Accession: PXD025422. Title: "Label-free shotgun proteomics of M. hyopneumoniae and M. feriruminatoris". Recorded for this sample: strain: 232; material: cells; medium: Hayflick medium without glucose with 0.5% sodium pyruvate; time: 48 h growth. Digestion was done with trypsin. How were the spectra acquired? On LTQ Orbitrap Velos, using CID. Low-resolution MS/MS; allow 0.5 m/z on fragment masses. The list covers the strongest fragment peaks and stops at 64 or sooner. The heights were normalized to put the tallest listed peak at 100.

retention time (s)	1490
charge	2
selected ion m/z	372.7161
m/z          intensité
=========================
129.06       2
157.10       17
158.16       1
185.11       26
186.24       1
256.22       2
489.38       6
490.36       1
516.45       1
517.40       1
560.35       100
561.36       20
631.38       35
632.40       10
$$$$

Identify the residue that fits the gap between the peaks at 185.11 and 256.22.
The observed gap, 71.11, agrees with the residue mass of alanine (A), 71.04.

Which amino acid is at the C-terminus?
Lysine, symbol K.

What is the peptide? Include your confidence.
{"IAADLNK": "98%"}

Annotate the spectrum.
489.38 (y(4)), 560.35 (y(5) +A), 631.38 (y(6) +A), 185.11 (b(2) +IA), 256.22 (b(3) +A), 157.10 (a(2)), 490.36 (y(4) isotope), 561.36 (y(5) isotope), 632.40 (y(6) isotope)

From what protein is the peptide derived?
Uncharacterized protein (mhp385, Q600R9, Mesomycoplasma hyopneumoniae), residues 305 to 311.

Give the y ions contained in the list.
y4, y5 and y6.